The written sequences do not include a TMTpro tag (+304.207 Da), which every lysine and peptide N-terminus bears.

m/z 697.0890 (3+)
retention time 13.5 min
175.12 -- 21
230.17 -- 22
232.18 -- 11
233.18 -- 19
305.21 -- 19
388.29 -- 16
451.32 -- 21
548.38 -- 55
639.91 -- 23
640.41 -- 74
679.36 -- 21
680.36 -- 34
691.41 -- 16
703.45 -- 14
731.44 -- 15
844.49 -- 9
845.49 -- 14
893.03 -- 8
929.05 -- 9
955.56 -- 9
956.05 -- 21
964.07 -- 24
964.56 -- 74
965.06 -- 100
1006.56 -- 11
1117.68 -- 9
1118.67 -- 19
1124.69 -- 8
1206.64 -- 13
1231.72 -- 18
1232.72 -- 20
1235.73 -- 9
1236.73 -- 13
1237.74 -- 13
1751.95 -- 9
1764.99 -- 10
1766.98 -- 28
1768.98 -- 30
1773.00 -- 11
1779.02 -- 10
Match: RLESSEAEKK, probability 90%
Precursor mass error: +4.4 ppm | Explained intensity: 11% | Cleavages seen: 4 of 9 | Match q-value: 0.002 | Protein match: Ankycorbin (Rai14, Q9EP71) | Location: 445-454 | Measured neutral mass: 2088.245 Da | Order not shown by the fragments: R1-E3, S4-E6, A7-E8
Peak assignments:
intact tag: 305.21
y1: 451.32
precursor-NH3^3+: 691.41
b3: 703.45
b6: 1006.56
b8: 1206.64

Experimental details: The biological material was derived from Mus musculus. Conditions of this sample: run type: fraction series; material: liver; fraction: 40. The peptides result from digestion with trypsin. Instrument: Orbitrap Exploris 480; fragmentation: HCD.